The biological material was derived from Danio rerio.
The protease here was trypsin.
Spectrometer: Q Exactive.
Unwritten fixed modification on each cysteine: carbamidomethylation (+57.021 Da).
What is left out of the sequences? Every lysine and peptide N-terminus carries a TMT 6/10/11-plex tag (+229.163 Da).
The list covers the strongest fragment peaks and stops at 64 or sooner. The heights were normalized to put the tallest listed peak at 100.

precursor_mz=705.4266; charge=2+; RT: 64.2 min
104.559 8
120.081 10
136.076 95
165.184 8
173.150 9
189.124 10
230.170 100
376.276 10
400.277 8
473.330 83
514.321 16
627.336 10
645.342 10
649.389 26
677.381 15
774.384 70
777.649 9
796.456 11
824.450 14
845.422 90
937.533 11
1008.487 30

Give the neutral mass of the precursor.
1408.839 Da. Working: subtract the proton mass 1.00728 from the m/z, then multiply by 2.

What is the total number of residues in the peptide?
It contains 8 residues.

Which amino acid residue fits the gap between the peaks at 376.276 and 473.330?
Measured gap 97.054 versus residue mass 97.053: a match to proline (P).

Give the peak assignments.
imm(F) at 120.08; imm(Y) at 136.08; tag ion at 230.17; y1 at 376.28; b2 at 400.28; y2 at 473.33; b3 at 514.32; a4 at 649.39; b4 at 677.38; a5 at 796.46; b5 at 824.45; b6 at 937.53

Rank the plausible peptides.
IGNYFIPK 99%

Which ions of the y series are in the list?
y1 and y2.